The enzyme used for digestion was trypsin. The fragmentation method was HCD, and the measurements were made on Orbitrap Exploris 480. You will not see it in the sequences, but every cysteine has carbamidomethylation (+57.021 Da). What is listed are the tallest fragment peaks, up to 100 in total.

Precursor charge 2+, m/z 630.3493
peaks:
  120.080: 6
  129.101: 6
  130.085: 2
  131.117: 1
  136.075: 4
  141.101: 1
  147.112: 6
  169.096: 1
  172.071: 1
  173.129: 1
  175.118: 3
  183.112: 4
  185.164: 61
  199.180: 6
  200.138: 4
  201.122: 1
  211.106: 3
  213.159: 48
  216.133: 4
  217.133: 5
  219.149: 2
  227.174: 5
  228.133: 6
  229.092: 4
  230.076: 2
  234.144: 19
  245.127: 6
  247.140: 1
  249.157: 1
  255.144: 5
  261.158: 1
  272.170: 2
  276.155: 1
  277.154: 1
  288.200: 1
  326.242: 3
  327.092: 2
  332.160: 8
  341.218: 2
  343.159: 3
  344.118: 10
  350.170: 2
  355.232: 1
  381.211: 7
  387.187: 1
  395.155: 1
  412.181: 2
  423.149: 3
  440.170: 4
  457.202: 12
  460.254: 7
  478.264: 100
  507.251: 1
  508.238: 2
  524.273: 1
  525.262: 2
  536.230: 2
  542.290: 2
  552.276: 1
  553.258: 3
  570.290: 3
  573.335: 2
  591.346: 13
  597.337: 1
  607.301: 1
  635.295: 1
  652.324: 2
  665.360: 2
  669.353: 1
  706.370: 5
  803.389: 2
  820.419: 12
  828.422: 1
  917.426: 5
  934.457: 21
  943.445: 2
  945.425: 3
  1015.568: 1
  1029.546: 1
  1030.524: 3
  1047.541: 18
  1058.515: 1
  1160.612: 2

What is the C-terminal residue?
Lysine, symbol K.

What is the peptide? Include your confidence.
VLLNNDIPFSK (almost certain, 99%)

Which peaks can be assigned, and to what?
y4: 478.264
a2: 185.164
b2: 213.159
y8: 934.457
y2: 234.144
y9: 1047.541
y5: 591.346
internal-LNND: 457.202
y7: 820.419
internal-NND: 344.118
internal-PFS: 332.160
y3: 381.211
y4-18: 460.254
y1: 147.112
internal-LL-28: 199.180
imm. F: 120.080
internal-LN: 228.133
internal-PF: 245.127
y1-18: 129.101
y8-17: 917.426
internal-PF-28: 217.133
y6: 706.370
internal-LL: 227.174
y2-18: 216.133
internal-NN: 229.092
internal-LN-28: 200.138
y9-17: 1030.524
internal-NDI: 343.159
b3: 326.242
y1-17: 130.085
y7-17: 803.389
internal-ND: 230.076
y5-18: 573.335
b6-17: 652.324
internal-LLN: 341.218
b6: 669.353
y9^2+: 524.273

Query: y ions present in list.
y1, y2, y3, y4, y5, y6, y7, y8 and y9.

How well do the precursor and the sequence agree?
Calc. m/z 630.3533, error -6.4 ppm.

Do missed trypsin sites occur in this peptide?
Missed cleavages: none.

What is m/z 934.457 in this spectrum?
mz=934.457; ion=y8; description=the last 8 residues (NNDIPFSK), charge 1+